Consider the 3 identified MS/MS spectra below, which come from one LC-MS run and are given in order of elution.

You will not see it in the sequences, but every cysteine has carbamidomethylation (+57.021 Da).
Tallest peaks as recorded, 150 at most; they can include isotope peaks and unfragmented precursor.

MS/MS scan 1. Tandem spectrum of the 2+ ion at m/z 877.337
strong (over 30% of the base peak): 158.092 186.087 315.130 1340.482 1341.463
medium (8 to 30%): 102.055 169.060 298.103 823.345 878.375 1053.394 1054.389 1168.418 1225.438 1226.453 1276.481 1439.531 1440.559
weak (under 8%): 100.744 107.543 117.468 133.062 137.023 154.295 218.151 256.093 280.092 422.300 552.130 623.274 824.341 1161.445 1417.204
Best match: NAEVDGDDDAEEM[Oxidation]EAK - 0.99
PTMs: oxidation on M13; Intensity explained: 75%; Protein's organism: Homo sapiens; Order not shown by the fragments: N1-A2, A10-E11, E12-E14, A15-K16
Fragment matches: immonium E (102.055), a2 (158.092), b2-NH3 (169.060), b2 (186.087), y2 (218.151), b3-NH3 (298.103), b3 (315.130), y5 (623.274), y7 (823.345), y7 13C (824.341), y9 (1053.394), y9 13C (1054.389), y11-CH4SO (1161.445), y10 (1168.418), y11 (1225.438), y12-CH4SO (1276.481), y12 (1340.482), y13 (1439.531)

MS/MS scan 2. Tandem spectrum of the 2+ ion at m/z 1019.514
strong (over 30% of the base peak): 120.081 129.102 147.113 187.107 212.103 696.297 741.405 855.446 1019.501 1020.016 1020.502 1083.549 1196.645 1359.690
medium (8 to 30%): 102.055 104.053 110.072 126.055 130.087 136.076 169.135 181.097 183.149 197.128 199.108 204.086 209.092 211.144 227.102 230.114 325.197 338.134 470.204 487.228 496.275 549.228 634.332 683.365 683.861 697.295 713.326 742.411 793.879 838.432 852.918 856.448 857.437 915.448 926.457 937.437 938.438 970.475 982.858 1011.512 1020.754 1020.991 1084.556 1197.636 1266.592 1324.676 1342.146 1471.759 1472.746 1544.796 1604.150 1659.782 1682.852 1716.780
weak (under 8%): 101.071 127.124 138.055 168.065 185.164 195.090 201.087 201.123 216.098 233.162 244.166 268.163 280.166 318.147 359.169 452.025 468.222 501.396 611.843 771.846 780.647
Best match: EPEPNFQLLDNPARVMPA - 0.90
PTMs: none; Intensity explained: 53%; Protein's organism: Homo sapiens; Order not shown by the fragments: E1-P2, P4-N5, F6-Q7, P12-V15, P17-A18
Fragment matches: immonium Q (101.071), a1 (102.055), immonium M (104.053), immonium F (120.081), y2 (187.107), a2 (199.108), b2-H2O (209.092), internal PN (212.103), b2 (227.102), y3 (318.147), internal PAR (325.197), b3-H2O (338.134), internal PNF (359.169), internal PNFQ (487.228), b5-H2O (549.228), b6-H2O (696.297), b6-H2O 13C (697.295), internal PEPNFQ (713.326), y7 (741.405), y7 13C (742.411), y8-NH3 (838.432), y8 (855.446), y8 13C (856.448), b16++ (926.457), b8-H2O (937.437), b8-H2O 13C (938.438), y9 (970.475), precursor++ (1019.501), y10 (1083.549), y10 13C (1084.556), y11 (1196.645), y13 (1471.759), y15 (1682.852)

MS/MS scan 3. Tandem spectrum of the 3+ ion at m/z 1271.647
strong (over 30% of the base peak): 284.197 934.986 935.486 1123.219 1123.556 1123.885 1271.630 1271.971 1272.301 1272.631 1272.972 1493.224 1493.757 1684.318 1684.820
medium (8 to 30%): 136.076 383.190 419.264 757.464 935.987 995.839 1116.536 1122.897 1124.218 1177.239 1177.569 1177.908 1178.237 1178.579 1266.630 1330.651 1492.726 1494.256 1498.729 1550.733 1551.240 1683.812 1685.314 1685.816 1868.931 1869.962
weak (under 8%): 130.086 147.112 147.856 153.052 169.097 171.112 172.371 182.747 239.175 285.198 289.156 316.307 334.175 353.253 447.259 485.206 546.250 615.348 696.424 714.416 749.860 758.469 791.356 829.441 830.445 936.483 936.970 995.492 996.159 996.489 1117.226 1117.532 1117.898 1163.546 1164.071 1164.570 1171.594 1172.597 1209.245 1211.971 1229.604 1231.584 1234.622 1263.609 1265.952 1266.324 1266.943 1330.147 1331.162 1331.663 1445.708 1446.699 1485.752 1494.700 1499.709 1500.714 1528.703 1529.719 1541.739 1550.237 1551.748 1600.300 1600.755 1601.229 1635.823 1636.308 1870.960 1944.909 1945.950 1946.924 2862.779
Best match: LGIYPAVDPLDSTSRIMDPNIVGSEHYDVARGVQK - 0.90
PTMs: none; Intensity explained: 39%; Protein's organism: Homo sapiens; Order not shown by the fragments: L1-G2, P5-A6, P9-D11, S12-D18, P19-V22, G23-E25, H26-D28, V29-Q34
Fragment matches: y1-NH3 (130.086), immonium Y (136.076), y1 (147.112), b2 (171.112), b3 (284.197), b3 13C (285.198), internal GIY (334.175), internal PAVD (383.190), a4 (419.264), b4 (447.259), b6 (615.348), b7 (714.416), y7 (757.464), y7 13C (758.469), b8 (829.441), b8 13C (830.445), y17++ (934.986), y17++ 13C (935.486), y17++ 13C2 (935.987), y17++ 13C3 (936.483), y10 (1172.597), y32+++ (1177.239), y32+++ 13C (1177.569), y32+++ 13C2 (1177.908), y32+++ 13C3 (1178.237), precursor-NH3+++ (1265.952), y24++ (1330.147), y13 (1445.708), y13 13C (1446.699), y27++ (1492.726), y27++ 13C (1493.224), b28++ (1528.703), y28-NH3++ (1541.739), y28++ (1550.237), y28++ 13C (1550.733), y28++ 13C2 (1551.240), y28++ 13C3 (1551.748), y31++ (1683.812), y31++ 13C (1684.318), y31++ 13C2 (1684.820), y31++ 13C3 (1685.314), y17 (1868.931)

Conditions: The origin of the sample is Homo sapiens. Fragmentation used: HCD.